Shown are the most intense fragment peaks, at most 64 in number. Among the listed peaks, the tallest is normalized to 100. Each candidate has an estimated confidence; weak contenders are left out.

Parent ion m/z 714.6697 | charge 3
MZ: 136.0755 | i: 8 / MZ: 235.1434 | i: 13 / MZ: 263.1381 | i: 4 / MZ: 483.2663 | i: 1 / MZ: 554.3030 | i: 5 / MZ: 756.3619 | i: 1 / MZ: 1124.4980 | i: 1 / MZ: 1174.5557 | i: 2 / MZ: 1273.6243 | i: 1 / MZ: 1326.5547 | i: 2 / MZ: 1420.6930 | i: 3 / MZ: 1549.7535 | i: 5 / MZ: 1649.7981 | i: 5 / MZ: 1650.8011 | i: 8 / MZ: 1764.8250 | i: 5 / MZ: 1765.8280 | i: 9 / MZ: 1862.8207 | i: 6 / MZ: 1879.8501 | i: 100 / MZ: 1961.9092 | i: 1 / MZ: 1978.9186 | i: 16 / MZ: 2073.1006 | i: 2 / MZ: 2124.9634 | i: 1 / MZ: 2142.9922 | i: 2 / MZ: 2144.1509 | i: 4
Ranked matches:
* YVDDTQFVRFDSDAPNPR 99%
Mods: none
Molecular formula: C94H136N26O32
Matched intensity: 91%
Bond coverage: 10 of 17
Fragment assignments:
| m/z | ion |
|---|---|
| 483.2663 | y4 |
| 554.3030 | y5 |
| 756.3619 | y7 |
| 1174.5557 | y10 |
| 1273.6243 | y11 |
| 1420.6930 | y12 |
| 1649.7981 | y14 |
| 1764.8250 | y15 |
| 1879.8501 | y16 |
| 1978.9186 | y17 |
| 263.1381 | b2 |
| 1862.8207 | y16-NH3 |
| 1961.9092 | y17-NH3 |
| 235.1434 | a2 |
| 136.0755 | imm. Y |
| 1650.8011 | y14 isotope |
| 1765.8280 | y15 isotope |

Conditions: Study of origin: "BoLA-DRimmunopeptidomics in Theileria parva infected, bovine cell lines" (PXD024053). The sample under study is from Bos taurus. The peptides were analyzed without enzymatic digestion.